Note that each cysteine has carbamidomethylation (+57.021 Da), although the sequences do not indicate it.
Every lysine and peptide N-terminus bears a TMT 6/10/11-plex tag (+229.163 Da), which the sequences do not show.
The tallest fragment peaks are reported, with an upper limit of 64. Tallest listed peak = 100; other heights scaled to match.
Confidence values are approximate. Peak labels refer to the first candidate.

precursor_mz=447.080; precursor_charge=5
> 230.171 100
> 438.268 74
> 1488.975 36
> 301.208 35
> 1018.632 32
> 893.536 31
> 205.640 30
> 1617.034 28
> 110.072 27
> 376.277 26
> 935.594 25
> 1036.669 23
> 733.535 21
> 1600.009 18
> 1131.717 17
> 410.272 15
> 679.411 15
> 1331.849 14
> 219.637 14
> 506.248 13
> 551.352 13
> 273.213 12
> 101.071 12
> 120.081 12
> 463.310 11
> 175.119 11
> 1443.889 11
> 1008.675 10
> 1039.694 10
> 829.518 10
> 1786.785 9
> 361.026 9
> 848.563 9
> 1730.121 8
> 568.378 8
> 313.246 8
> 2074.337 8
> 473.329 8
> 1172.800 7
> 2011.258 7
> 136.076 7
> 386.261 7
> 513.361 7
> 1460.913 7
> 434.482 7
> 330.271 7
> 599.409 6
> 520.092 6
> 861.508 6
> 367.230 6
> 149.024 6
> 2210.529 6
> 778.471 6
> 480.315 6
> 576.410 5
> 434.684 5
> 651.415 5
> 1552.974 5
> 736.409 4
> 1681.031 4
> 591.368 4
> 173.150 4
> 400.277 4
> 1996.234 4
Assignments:
376.28  y1 +K
733.54  y2 +K
848.56  y3 +D
935.59  y4 +S
1552.97  y7 +KLM(+15.99)
1681.03  y8 +Q
301.21  b1 +A
438.27  b2 +H
219.64  b2(2+)
551.35  b3 +L
679.41  b4 +Q
1036.67  b5 +K
1018.63  y5-CH4SO
1131.72  y6-CH4SO
1488.98  y7-CH4SO
1617.03  y8-CH4SO
1730.12  y9-CH4SO
273.21  a1
410.27  a2
651.42  a4
1008.68  a5
599.41  internal-LQK
101.07  Imm-Q
110.07  Imm-H
230.17  tag ion
Suggested sequence: AHLQKLM(+15.99)SDKK 99%
Calculated mass: 2230.3643 Da
Share of listed intensity explained: 62%
Bonds covered: 9 of 10
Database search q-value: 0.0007
Protein's organism: Homo sapiens

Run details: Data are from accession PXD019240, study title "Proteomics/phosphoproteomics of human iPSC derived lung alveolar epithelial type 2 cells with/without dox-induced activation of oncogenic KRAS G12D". Sample origin: Homo sapiens. Sample conditions: strain: iPSC line with NKX2-1 GFP and SFTPC tdTomato reporters; material: iPSC-derived alveolar epithelial type 2 cells; genotype: doxycycline-inducible KRAS G12D in AAVS1; extract: whole proteome; tmt mix: doxycycline vs vehicle. Proteolysis: trypsin. Analysis was carried out on Q Exactive HF-X. Multiply charged fragments may be listed at their singly charged m/z, since the data were charge-deconvoluted.